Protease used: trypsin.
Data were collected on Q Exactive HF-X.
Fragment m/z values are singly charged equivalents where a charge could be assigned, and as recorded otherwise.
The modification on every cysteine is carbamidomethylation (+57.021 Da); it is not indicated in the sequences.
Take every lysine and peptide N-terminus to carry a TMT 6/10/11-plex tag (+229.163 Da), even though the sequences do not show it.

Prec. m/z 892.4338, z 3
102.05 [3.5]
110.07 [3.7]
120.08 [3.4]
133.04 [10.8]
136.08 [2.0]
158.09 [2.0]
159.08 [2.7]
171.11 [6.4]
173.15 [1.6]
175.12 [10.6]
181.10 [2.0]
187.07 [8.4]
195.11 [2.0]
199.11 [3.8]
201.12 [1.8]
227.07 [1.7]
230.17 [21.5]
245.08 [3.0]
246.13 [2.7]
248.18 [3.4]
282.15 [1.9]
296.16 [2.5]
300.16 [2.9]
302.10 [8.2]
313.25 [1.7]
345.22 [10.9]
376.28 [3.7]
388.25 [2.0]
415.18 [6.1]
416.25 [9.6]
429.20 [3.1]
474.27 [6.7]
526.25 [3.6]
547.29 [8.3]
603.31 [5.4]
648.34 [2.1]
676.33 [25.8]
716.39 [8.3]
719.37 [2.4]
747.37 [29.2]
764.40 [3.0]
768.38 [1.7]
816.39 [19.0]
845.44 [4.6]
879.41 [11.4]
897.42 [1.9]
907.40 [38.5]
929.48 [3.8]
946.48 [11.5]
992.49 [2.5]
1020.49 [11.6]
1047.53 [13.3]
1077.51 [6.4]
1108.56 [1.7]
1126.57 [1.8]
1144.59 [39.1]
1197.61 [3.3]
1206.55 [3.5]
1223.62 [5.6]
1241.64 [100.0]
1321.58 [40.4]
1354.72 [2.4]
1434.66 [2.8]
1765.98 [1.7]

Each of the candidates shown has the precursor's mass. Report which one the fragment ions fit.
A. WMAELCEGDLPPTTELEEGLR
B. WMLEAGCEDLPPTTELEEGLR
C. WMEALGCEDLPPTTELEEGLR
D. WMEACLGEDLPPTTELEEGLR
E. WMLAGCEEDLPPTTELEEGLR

Option D.

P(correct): 99%
Ion assignments:
- 102.05: immonium E
- 133.04: immonium C(cam)
- 158.09: y1-NH3
- 159.08: internal GE-CO
- 171.11: internal LG
- 175.12: y1
- 181.10: internal PT-H2O
- 187.07: internal GE
- 195.11: internal PP
- 199.11: internal PT
- 227.07: internal ED-H2O
- 230.17: whole tag
- 245.08: internal ED
- 282.15: internal LGE-H2O
- 296.16: internal PPT
- 300.16: internal LGE
- 302.10: internal GED
- 345.22: y3
- 388.25: a1
- 415.18: internal LGED
- 416.25: b1
- 429.20: internal PTTE
- 474.27: y4
- 526.25: internal PPTTE
- 547.29: b2
- 603.31: y5
- 648.34: a3
- 676.33: b3
- 716.39: y6
- 719.37: a4
- 747.37: b4
- 845.44: y7
- 879.41: a5
- 907.40: b5
- 946.48: y8
- 992.49: a6
- 1020.49: b6
- 1047.53: y9
- 1077.51: b7
- 1126.57: y10-H2O
- 1144.59: y10
- 1206.55: b8
- 1223.62: y11-H2O
- 1241.64: y11
- 1321.58: b9
- 1354.72: y12
- 1434.66: b10